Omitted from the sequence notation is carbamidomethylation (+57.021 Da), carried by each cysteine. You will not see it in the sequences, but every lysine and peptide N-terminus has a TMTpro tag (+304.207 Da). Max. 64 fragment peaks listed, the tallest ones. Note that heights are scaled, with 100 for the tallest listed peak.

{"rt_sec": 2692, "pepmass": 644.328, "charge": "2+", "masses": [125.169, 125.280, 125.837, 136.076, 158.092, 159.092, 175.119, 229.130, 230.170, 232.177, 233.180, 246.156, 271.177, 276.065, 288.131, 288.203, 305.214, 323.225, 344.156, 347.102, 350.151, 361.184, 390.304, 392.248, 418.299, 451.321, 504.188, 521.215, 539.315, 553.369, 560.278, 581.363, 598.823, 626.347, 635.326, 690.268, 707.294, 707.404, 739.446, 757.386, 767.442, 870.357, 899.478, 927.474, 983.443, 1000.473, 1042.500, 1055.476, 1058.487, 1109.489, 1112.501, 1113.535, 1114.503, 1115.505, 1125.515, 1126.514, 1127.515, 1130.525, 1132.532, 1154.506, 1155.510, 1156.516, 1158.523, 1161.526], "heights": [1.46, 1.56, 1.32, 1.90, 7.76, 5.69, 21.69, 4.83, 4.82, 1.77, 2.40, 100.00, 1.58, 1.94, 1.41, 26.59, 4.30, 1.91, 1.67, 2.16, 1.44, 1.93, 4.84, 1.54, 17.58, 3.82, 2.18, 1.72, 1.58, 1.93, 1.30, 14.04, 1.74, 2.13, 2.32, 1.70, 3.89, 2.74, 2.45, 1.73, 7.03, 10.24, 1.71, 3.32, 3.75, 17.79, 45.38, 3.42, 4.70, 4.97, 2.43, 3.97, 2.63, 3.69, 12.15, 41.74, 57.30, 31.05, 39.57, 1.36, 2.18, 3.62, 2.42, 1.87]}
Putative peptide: LYWCDAR
Est. probability: 0.99
Modified residues: only the fixed ones | Monoisotopic mass: 1286.6402 Da | Intensity explained: 48% | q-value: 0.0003 | Order not fixed by the main ion series: none
Assigned peaks: y2 at 246.16, b5 at 1042.50, y1 at 175.12, b1 at 418.30, b2 at 581.36, y6 at 870.36, y1-NH3 at 158.09, b3 at 767.44, immonium W at 159.09, a1 at 390.30, y2-NH3 at 229.13, whole tag at 305.21, b6 at 1113.54, y5 at 707.29, b4 at 927.47, a3 at 739.45, precursor-H2O++ at 635.33, y4-NH3 at 504.19, internal-CDA at 347.10, internal-CD at 276.07, a2 at 553.37, y3 at 361.18, immonium Y at 136.08, y4 at 521.22, a4 at 899.48, y5-NH3 at 690.27, y3-NH3 at 344.16, internal-YW at 350.15

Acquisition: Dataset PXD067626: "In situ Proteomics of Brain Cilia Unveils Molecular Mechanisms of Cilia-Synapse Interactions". Organism(s): Mus musculus. Experimental condition: extract: streptavidin-enriched biotinylated proteins; fraction: fraction 7. For digestion, trypsin was used. The method of fragmentation was HCD.